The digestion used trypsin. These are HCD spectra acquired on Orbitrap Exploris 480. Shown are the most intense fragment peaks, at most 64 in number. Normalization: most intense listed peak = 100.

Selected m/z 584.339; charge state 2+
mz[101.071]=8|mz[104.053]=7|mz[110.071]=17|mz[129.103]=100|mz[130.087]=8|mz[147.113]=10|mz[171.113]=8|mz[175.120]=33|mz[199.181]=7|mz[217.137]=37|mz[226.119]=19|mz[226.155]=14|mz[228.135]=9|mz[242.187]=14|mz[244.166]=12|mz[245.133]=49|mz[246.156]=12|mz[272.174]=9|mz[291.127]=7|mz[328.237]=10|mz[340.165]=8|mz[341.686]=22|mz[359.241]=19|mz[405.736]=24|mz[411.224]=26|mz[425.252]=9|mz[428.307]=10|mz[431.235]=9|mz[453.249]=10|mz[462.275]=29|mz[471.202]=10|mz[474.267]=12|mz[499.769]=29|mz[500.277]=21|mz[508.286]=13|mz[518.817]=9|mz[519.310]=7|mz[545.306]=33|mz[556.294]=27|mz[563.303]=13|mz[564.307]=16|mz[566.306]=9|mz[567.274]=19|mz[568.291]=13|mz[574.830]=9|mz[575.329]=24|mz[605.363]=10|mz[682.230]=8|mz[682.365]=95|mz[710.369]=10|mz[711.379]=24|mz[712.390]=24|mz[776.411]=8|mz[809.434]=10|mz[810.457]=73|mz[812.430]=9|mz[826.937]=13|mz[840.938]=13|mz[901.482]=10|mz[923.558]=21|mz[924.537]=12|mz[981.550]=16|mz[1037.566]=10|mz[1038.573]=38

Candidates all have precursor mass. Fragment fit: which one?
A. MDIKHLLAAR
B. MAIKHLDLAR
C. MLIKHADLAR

Chosen: C (MLIKHADLAR).

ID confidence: very high, 99%
Peak identities: {"y6": 682.365, "y7": 810.457, "b2": 245.133, "a2": 217.137, "y5": 545.306, "y1": 175.120, "y8 2+": 462.275, "prec-H2O 2+": 575.329, "y7 2+": 405.736, "y6 2+": 341.686, "y3": 359.241, "imm(H)": 110.071, "internal IK": 242.187, "y4": 474.267, "y2": 246.156, "b7": 809.434, "b8-NH3 2+": 453.249, "b5-H2O": 605.363, "y9 2+": 518.817, "imm(M)": 104.053}